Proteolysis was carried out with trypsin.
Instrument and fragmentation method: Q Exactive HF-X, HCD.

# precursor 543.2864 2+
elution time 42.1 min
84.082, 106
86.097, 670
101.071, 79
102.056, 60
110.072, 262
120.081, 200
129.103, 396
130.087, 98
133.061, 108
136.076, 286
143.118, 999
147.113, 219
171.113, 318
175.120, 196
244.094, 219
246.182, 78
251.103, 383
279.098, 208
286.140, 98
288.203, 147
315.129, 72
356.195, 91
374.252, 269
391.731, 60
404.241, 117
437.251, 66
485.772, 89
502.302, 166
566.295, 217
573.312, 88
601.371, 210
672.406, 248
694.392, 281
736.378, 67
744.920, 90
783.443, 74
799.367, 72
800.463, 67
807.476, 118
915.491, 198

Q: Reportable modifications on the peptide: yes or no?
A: Negative.

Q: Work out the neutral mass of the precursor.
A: 1084.558 Da, i.e. (m/z − 1.00728) × 2.

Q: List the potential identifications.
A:
  DYLKEYVR | 99%

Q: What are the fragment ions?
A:
| m/z | ion |
|---|---|
| 84.08 | imm. K-NH3 |
| 86.10 | imm. L/I |
| 102.06 | imm. E |
| 136.08 | imm. Y |
| 175.12 | y1+ |
| 251.10 | a2+ |
| 279.10 | b2+ |
| 404.24 | y6++ |
| 437.25 | y3+ |
| 485.77 | y7++ |
| 566.30 | y4+ |
| 694.39 | y5+ |
| 807.48 | y6+ |

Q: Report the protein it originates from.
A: TCTP domain-containing protein (Esi_0134_0028, D7FJI8), residues 93 to 100.

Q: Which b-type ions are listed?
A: b2.

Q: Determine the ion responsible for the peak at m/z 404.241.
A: The ion at m/z 404.241 is y6++, corresponding to the last 6 residues (LKEYVR), charge 2+.

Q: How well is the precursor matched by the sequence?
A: The theoretical value, m/z 543.2849, yields a relative error of +2.7 ppm.